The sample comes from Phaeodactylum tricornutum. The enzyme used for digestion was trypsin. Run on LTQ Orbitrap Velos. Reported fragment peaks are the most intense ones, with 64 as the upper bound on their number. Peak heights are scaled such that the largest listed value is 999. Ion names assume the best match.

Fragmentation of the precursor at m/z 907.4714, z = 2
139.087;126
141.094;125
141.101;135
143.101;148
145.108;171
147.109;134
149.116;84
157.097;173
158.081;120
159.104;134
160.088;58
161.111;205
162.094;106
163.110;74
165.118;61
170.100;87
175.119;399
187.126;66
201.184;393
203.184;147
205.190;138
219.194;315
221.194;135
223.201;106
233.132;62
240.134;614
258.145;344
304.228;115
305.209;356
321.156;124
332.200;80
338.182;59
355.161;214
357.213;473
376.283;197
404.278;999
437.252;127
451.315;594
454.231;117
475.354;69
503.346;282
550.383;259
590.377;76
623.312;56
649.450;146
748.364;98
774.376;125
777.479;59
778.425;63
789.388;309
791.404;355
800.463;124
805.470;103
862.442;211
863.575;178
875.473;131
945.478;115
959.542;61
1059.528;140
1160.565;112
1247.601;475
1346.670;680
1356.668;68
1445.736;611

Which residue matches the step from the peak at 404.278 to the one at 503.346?
Gap 99.068: valine (V), residue mass 99.068.

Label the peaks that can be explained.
[(175.119, "y1"), (240.134, "int(APA)"), (321.156, "y2-NH3"), (338.182, "y2"), (355.161, "int(PAGE)"), (376.283, "a1"), (404.278, "b1"), (437.252, "y3"), (454.231, "int(PAGEV)"), (475.354, "a2"), (503.346, "b2"), (590.377, "b3"), (623.312, "y5"), (774.376, "y7-NH3"), (777.479, "a5"), (791.404, "y7"), (805.470, "b5"), (862.442, "y8"), (875.473, "prec-CH4SO 2+"), (945.478, "y9-CH4SO"), (959.542, "b7-CH4SO"), (1160.565, "y11-CH4SO"), (1247.601, "y12-CH4SO"), (1346.670, "y13-CH4SO")]

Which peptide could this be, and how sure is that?
(+304.21)-VVSTNM(+15.99)APAGEVYR [0.99]